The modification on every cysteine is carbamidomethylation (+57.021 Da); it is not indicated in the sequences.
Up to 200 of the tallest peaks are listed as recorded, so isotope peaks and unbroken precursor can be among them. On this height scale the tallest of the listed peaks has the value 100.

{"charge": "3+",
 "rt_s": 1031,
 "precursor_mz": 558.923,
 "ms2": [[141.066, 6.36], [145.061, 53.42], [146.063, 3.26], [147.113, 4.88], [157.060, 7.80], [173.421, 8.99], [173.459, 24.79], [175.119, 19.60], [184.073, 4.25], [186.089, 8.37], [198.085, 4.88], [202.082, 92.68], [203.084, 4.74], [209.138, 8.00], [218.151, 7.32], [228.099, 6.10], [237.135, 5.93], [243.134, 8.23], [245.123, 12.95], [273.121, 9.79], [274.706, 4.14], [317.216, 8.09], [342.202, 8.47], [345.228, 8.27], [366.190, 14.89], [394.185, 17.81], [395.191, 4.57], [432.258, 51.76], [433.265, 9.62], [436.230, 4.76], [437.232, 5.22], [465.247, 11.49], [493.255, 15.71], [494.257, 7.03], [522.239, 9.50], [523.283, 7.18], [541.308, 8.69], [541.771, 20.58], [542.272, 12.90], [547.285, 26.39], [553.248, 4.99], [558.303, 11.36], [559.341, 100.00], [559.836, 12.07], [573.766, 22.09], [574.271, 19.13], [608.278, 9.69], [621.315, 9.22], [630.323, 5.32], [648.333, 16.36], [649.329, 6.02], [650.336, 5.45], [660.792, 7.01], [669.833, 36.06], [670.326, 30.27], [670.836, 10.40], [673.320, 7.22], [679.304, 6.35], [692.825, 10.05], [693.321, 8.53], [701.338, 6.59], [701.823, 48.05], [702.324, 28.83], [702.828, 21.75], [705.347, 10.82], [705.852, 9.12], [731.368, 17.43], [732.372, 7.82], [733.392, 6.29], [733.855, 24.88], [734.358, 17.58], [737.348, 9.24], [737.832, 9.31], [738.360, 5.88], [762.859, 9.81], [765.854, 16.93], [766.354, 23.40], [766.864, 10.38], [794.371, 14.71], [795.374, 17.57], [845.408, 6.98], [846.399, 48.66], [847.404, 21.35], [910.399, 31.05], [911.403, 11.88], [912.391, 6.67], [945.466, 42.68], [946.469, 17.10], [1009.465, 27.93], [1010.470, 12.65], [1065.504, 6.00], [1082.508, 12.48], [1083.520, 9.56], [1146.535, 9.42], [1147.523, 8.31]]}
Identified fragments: 175.119 (y1 +R), 345.228 (y3 +AV), 432.258 (y4 +S), 547.285 (y5 +D), 648.333 (y6 +T), 795.374 (y7 +M(+15.99)), 910.399 (y8 +N(+0.98)), 1009.465 (y9 +V), 1146.535 (y10 +H), 573.766 (y10^2+), 630.323 (y6-H2O), 731.368 (y7-CH4SO), 846.399 (y8-CH4SO), 945.466 (y9-CH4SO), 541.771 (y10-CH4SO^2+), 141.066 (b2-H2O), 198.085 (b3-H2O), 553.248 (p-NH3^3+), 186.089 (int. GAG), 273.121 (int. SGAG), 433.265 (y4 isotope), 542.272 (y10-CH4SO^2+ isotope), 574.271 (y10^2+ isotope), 732.372 (y7-CH4SO isotope), 847.404 (y8-CH4SO isotope), 911.403 (y8 isotope), 946.469 (y9-CH4SO isotope), 1010.470 (y9 isotope)
Putative peptide: ASGAGGQHVN(+0.98)M(+15.99)TDSAVR
Conf.: confident, 98%
Mods: deamidation on N10 and oxidation on M11
Molecular formula: C65H107N23O27S
Calculated mass: 1673.7427 Da
Bonds covered: 9 of 16
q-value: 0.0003
Source protein: Peptide chain release factor 2 (prfB, D5RCA2)
Species: Fusobacterium nucleatum
Order taken from the database: A1-Q7, A15-V16

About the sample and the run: The biological source of the sample is Fusobacterium nucleatum subsp. nucleatum ATCC 23726. Sample conditions: strain: ATCC 23726. The digesting enzyme was trypsin. Fragmentation: HCD; instrument: Orbitrap Fusion.